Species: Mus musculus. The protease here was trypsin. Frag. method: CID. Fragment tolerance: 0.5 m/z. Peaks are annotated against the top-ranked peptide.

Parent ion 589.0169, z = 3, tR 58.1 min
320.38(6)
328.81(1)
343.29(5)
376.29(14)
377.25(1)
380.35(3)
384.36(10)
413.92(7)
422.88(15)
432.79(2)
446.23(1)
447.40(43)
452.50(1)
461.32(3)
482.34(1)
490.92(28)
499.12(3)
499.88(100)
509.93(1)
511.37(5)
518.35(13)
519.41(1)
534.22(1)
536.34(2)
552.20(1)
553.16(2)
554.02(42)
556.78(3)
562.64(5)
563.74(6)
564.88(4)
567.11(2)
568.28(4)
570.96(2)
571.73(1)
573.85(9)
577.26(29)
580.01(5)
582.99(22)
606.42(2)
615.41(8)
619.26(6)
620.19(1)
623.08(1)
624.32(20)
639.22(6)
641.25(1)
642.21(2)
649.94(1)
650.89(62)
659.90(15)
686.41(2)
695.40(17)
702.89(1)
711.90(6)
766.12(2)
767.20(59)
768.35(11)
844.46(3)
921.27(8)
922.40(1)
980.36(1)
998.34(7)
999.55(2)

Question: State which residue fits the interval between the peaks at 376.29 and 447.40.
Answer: Gap of 71.11 observed, consistent with residue mass 71.04 for alanine (A).

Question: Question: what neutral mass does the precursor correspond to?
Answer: 1764.029 Da, i.e. (m/z − 1.00728) × 3.

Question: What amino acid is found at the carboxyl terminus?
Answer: Lysine, symbol K.

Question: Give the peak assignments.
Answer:
376.29	y(1) +K[+229.1629]
447.40	y(2) +A
518.35	y(3) +A
619.26	y(4) +T
844.46	y(6) +PQ
422.88	y(6)++
998.34	y(8) +PG
499.88	y(8)++
563.74	y(9)++ +Q
711.90	y(12)++ +PAQ
343.29	b(1) +[+229.1629]-L
511.37	b(3) +PA
639.22	b(4) +Q
767.20	b(5) +Q
384.36	b(5)++
921.27	b(7) +PG
461.32	b(7)++
573.85	b(9)++ +PQ
624.32	b(10)++ +T
659.90	b(11)++ +A
695.40	b(12)++ +A
490.92	y(8)-H2O++
615.41	b(10)-H2O++
650.89	b(11)-H2O++
582.99	precursor-H2O+++
377.25	y(1) iso1
519.41	y(3) iso1
620.19	y(4) iso1
768.35	b(5) iso1
922.40	b(7) iso1

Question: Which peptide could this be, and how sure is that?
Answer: [+229.1629]-LPAQQPGPQTAAK[+229.1629] (0.99)

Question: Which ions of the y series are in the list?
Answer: y1, y2, y3, y4, y6, y8, y9 and y12.

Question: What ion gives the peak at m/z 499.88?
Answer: The peak at m/z 499.88 is the ion y(8)++, which here means the last 8 residues (PGPQTAAK), charge 2+.

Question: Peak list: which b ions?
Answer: b1, b3, b4, b5, b7, b9, b10, b11 and b12.